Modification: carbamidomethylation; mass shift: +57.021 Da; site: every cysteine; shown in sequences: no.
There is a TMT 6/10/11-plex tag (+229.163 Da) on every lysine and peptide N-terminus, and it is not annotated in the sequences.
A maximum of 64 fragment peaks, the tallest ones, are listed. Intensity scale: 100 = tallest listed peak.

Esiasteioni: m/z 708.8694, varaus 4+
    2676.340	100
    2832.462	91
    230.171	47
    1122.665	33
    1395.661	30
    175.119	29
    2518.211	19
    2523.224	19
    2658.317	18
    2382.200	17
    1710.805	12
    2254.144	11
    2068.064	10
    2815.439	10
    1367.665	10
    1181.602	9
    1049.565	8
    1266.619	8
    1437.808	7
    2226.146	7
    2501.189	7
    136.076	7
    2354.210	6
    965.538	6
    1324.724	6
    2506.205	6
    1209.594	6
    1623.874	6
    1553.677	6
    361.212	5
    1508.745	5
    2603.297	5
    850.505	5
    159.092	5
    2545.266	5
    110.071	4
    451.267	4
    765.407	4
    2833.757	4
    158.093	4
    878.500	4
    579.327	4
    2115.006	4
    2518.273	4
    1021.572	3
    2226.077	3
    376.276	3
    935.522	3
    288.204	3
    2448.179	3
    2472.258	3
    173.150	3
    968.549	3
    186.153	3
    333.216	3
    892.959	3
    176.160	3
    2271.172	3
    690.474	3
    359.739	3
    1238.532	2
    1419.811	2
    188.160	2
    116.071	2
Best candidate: MKCGNCGEISDKWQYIR (99%)
Modifications: only the fixed ones; Molecular formula: C114[13C]12H201N30[15N]3O34S3; Calculated mass: 2831.4489 Da; Precursor mass error: -0.2 ppm; Matched intensity: 64%; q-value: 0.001; Taxon: Homo sapiens; Order taken from the database: S10-D11
Labelled peaks: 136.08 [imm Y], 158.09 [y1-NH3], 159.09 [imm W], 175.12 [y1], 230.17 [whole tag], 288.20 [y2], 333.22 [a1], 359.74 [b2 2+], 361.21 [b1], 451.27 [y3], 579.33 [y4], 690.47 [a2], 765.41 [y5], 850.51 [a3], 878.50 [b3], 935.52 [b4], 1021.57 [a5], 1049.57 [b5], 1122.67 [y6], 1181.60 [a6], 1209.59 [b6], 1266.62 [b7], 1324.72 [y8], 1367.67 [a8], 1395.66 [b8], 1437.81 [y9], 1508.75 [b9], 1623.87 [y11], 1710.81 [b11], 2068.06 [b12], 2115.01 [y15], 2226.15 [a13], 2254.14 [b13], 2354.21 [a14], 2382.20 [b14], 2472.26 [y16], 2545.27 [b15], 2832.46 [parent]

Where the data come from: The origin of the sample is Homo sapiens. The sample: strain: iPSC line with NKX2-1 GFP and SFTPC tdTomato reporters; material: iPSC-derived alveolar epithelial type 2 cells; genotype: doxycycline-inducible KRAS G12D in AAVS1; extract: whole proteome; tmt mix: doxycycline vs vehicle. Digestion was done with trypsin. MS/MS acquired on Q Exactive HF-X. Fragment peaks have been charge-reduced to 1+ wherever their charge could be determined.